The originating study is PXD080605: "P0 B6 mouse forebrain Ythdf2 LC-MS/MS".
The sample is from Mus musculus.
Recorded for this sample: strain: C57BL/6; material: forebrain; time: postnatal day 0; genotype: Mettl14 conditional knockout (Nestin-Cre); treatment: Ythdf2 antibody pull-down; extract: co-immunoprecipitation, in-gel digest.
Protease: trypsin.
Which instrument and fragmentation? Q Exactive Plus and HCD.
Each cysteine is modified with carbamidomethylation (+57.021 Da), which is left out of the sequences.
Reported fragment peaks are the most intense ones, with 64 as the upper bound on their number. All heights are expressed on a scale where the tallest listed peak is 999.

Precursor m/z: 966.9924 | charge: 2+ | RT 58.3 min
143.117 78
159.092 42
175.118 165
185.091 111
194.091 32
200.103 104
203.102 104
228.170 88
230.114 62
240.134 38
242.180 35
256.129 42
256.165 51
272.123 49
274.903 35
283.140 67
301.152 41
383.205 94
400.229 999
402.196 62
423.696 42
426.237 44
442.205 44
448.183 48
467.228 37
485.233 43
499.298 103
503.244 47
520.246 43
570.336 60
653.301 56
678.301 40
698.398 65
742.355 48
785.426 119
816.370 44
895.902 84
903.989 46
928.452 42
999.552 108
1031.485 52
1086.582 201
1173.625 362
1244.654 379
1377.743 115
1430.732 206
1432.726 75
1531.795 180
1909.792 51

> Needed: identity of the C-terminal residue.
R = arginine.

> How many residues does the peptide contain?
Length: 18 residues.

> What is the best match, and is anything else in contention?
TTAQTWASSTLSQAVPQR [0.99]

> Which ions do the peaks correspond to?
mz,ion
175.118,y(1)
400.229,y(3)
499.298,y(4)
570.336,y(5)
698.398,y(6)
785.426,y(7)
999.552,y(9)
1086.582,y(10)
1173.625,y(11)
1244.654,y(12)
1430.732,y(13)
1531.795,y(14)
203.102,b(2)
402.196,b(4)
503.244,b(5)
383.205,y(3)-NH3
185.091,b(2)-H2O
256.129,b(3)-H2O
485.233,b(5)-H2O
742.355,b(7)-H2O
200.103,int AQ
230.114,int QT
283.140,int TAQ-H2O
301.152,int TAQ
159.092,imm W

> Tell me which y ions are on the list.
y1, y3, y4, y5, y6, y7, y9, y10, y11, y12, y13 and y14.